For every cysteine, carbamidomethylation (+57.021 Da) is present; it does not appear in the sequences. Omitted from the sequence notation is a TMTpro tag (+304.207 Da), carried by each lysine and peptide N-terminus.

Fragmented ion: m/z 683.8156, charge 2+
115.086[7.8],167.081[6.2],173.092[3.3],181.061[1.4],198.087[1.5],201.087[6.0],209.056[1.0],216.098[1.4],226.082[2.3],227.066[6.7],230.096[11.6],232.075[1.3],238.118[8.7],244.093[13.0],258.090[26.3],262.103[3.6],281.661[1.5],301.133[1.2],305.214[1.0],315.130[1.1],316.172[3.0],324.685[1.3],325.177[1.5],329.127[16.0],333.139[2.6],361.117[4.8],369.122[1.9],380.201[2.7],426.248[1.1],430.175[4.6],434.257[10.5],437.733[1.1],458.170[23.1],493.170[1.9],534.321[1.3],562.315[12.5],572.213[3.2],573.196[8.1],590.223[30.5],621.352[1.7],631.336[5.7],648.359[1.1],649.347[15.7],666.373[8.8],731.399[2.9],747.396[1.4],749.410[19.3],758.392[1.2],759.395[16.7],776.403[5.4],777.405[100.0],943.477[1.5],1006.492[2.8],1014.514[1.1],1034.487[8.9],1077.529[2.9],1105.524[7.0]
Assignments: 173.09 int(AE-CO) | 198.09 int(QS-H2O) | 201.09 int(AE) | 216.10 int(QS) | 230.10 int(PC-CO) | 232.08 int(CA) | 244.09 y2-H2O | 258.09 int(PC) | 262.10 y2 | 305.21 whole tag | 315.13 y3-H2O | 329.13 int(PCA) | 333.14 y3 | 361.12 int(CAE) | 434.26 b1 | 458.17 int(PCAE) | 493.17 y4 | 534.32 a2 | 562.32 b2 | 572.21 y5-H2O | 573.20 y5-NH3 | 590.22 y5 | 621.35 a3 | 631.34 b3-H2O | 649.35 b3 | 749.41 a4 | 759.40 b4-H2O | 777.41 b4 | 1006.49 a6 | 1034.49 b6 | 1077.53 a7 | 1105.52 b7
Ranked matches:
- EQSQPCAEN	high, 99%
Elemental formula: C48[13C]7H88N14[15N]2O22S | Precursor mass error: +0.8 ppm | Share of listed intensity explained: 83% | Bond coverage: 7 of 8 | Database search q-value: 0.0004 | Precursor neutral mass: 1365.617 Da | Cleavage: one end was not made by the enzyme | Stretches of unproven order: E8-N9

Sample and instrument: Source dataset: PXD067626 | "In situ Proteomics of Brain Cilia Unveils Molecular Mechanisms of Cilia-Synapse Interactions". Biological source: Mus musculus. Recorded for this sample: extract: streptavidin-enriched biotinylated proteins. The peptides result from digestion with trypsin. Fragmentation = HCD.